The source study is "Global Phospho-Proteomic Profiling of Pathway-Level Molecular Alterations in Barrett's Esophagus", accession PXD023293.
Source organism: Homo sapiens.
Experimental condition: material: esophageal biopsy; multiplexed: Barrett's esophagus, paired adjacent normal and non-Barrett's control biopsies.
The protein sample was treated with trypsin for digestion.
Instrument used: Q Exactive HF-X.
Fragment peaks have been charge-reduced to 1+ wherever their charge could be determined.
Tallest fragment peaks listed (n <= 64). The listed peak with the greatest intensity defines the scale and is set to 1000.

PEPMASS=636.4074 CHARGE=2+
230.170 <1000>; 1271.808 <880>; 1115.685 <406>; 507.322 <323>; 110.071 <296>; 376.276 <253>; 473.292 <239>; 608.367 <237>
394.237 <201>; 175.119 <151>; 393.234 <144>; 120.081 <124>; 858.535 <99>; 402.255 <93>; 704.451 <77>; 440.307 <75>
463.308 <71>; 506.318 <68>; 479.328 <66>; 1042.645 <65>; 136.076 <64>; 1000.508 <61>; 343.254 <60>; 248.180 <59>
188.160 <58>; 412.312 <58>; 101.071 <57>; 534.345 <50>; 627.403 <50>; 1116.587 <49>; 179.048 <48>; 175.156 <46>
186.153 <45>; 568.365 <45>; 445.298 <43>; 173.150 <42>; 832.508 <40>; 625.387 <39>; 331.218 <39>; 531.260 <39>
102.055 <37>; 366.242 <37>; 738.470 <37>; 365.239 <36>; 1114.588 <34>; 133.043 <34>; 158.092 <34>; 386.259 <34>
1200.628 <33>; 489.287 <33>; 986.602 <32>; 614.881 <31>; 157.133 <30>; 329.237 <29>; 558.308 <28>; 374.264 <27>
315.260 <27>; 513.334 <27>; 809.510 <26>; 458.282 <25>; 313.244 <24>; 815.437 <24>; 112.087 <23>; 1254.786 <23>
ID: (+229.16)-PIQGLASK(+229.16)
Estimated confidence: 95%
Mods: a TMT 6/10/11-plex tag on the N-terminus and a TMT 6/10/11-plex tag on K8; Elemental formula: C52[13C]8H104N12[15N]2O15; Bond coverage: 6 of 7; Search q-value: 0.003; Protein: Cytochrome c oxidase subunit 4 isoform 1, mitochondrial (COX4I1, P13073); Protein positions: 152-159; Protein's organism: Homo sapiens; Residues whose order the peaks leave open: P1-I2
Peak annotations: [(230.170, "tag ion"), (1271.808, "p"), (376.276, "y1"), (704.451, "y5"), (440.307, "b2"), (463.308, "y2"), (412.312, "a2"), (101.071, "Imm-Q"), (534.345, "y3"), (627.403, "p-H2O++"), (568.365, "b3"), (445.298, "y2-H2O"), (832.508, "y6"), (625.387, "b4"), (738.470, "b5"), (809.510, "b6")]